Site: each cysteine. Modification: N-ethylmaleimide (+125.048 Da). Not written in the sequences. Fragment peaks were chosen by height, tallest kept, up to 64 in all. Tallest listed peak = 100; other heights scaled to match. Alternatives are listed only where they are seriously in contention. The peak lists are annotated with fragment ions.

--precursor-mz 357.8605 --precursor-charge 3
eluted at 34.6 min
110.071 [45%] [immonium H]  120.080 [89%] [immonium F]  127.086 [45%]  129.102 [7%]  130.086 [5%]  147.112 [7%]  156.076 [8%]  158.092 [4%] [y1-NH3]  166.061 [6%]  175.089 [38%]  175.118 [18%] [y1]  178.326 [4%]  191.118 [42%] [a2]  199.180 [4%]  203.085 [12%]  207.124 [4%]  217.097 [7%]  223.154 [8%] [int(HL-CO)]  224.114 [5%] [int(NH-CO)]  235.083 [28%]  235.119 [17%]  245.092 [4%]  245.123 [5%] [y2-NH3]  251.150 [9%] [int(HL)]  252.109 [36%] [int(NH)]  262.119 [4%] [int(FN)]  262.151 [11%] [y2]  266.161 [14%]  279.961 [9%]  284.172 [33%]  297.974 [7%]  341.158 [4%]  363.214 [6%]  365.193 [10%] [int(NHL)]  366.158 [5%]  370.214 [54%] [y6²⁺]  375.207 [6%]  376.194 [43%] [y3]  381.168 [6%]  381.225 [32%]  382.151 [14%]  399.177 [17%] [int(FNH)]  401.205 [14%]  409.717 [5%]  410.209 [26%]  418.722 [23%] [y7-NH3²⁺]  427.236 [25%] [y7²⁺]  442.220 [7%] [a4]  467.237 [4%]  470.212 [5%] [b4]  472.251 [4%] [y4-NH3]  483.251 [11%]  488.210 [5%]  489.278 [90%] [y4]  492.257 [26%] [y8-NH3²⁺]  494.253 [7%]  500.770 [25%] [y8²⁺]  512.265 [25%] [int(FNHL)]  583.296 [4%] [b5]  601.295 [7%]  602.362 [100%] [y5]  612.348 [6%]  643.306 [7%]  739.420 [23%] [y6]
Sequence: AFNHLLNSR
Conf.: 99%
Not ruled out: nothing close
PTMs: none
Precursor error: -2.3 ppm
Share of listed intensity explained: 64%
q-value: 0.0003
Observed mass: 1070.560 Da
Order not fixed by the main ion series: none

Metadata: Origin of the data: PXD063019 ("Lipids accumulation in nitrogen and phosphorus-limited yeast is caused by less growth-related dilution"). Organisms in this study: Yarrowia lipolytica and Rhodotorula toruloides. Experimental condition: strain: IFO0880; material: cells; method: label-free data-dependent acquisition, Orbitrap Fusion Lumos. Cleaved with trypsin. The fragments were produced by HCD.